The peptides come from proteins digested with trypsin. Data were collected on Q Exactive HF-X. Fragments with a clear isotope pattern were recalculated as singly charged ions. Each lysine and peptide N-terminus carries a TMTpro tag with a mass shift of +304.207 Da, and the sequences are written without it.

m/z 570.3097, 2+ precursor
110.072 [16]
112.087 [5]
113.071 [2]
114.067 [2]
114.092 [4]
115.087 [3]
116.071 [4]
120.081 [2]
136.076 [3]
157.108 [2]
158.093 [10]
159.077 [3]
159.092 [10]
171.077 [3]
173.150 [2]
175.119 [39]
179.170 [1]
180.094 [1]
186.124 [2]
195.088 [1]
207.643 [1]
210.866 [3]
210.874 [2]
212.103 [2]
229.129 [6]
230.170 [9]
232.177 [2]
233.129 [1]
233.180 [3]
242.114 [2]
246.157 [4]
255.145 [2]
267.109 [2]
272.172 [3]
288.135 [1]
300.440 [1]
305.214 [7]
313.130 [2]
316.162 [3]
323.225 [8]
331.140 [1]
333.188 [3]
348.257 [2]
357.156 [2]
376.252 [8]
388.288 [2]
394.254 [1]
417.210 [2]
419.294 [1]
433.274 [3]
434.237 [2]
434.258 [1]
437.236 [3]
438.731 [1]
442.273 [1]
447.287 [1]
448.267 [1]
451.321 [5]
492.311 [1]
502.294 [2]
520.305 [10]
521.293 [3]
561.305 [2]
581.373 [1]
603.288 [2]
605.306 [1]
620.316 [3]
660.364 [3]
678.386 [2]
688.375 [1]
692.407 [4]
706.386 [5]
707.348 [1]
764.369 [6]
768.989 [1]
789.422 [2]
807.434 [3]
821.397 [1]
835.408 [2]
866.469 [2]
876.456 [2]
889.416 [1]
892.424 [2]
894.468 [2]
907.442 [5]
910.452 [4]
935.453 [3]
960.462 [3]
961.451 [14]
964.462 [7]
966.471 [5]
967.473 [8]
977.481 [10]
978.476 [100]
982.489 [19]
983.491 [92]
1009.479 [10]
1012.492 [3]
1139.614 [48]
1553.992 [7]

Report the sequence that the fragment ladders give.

Precursor m/z = 570.3097, charge = 2+, neutral mass = 1138.605 Da.

Reading the y ions from the C-terminus, with water plus a proton (19.018) as the start:
y1 175.119: +156.101 = R
y2 246.157: +71.038 = A
y3 333.188: +87.031 = S
y4 434.237: +101.049 = T
y5 620.316: +186.079 = W
y6 707.348: +87.032 = S
y7 764.369: +57.021 = G
Whole peptide (MH+) minus the last y ion: 375.24 = A with the terminal +304.21

b series from the N-terminal end, starting value H+ (1.007):
b1 376.252: +375.245 = A with the terminal +304.21
b2 433.274: +57.022 = G
b3 520.305: +87.031 = S
b4 706.386: +186.081 = W
b5 807.434: +101.048 = T
b6 894.468: +87.034 = S
Last b ion to MH+ minus water: 227.13 = a gap (could be A + R, or L/I + N, or Q + V, in either order)

The peptide comes out as AGSWTSAR, calculated mass 1138.606 Da.

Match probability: 99%
Peak identities:
112.087 → imm. R-17
157.108 → y1-18
158.093 → y1-17
159.092 → imm. W
175.119 → y1
229.129 → y2-17
246.157 → y2
305.214 → tag ion
313.130 → int GSW-18
316.162 → y3-17
331.140 → int GSW
333.188 → y3
348.257 → a1
376.252 → b1
417.210 → y4-17
433.274 → b2
434.237 → y4
492.311 → a3
502.294 → b3-18
520.305 → b3
561.305 → precursor-18(2+)
603.288 → y5-17
620.316 → y5
678.386 → a4
688.375 → b4-18
706.386 → b4
707.348 → y6
764.369 → y7
789.422 → b5-18
807.434 → b5
866.469 → a6
876.456 → b6-18
894.468 → b6
1139.614 → precursor